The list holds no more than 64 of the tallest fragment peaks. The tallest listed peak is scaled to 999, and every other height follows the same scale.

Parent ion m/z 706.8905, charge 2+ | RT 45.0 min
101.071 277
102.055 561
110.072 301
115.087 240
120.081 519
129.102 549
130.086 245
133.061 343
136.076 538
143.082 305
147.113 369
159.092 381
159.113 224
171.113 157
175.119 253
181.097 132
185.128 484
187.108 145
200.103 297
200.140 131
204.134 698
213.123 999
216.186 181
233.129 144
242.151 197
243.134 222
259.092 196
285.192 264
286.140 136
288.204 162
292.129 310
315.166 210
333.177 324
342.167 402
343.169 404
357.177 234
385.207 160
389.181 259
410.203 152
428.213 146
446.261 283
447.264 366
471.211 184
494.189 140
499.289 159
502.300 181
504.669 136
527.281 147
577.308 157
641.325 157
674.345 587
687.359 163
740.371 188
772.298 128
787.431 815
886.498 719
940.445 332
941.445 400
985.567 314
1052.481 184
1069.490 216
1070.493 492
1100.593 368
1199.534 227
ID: AAGLDVVLGDQQVK, probability 99%
Chemical formula: C61H105N17O21; Precursor error: -0.5 ppm; Matched intensity: 34%; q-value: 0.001; Source protein: Succinate--CoA ligase [ADP-forming] subunit beta (sucC, P9WGC5); Residues: 296-309; Taxon: Mycobacterium tuberculosis; Measured neutral mass: 1411.766 Da; Order taken from the database: G9-D10, Q11-V13
Assignments: 101.071 = imm Q, 115.087 = a2, 129.102 = y1-H2O, 130.086 = y1-NH3, 143.082 = b2, 147.113 = y1, 200.103 = b3, 242.151 = internal AGL, 286.140 = internal GLD, 357.177 = internal AGLD, 385.207 = internal GLDV, 410.203 = b5-H2O, 428.213 = b5, 499.289 = a6, 502.300 = y4, 527.281 = b6, 674.345 = y6, 787.431 = y7, 886.498 = y8, 985.567 = y9, 1100.593 = y10

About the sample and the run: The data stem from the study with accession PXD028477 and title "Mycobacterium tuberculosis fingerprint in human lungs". Organisms in this study: Homo sapiens and Mycobacterium tuberculosis H37Rv. Recorded for this sample: material: exhaled breath condensate; extract: total protein, trypsin digest. Enzyme used for proteolysis: trypsin. What were the spectra measured on? Q Exactive HF-X.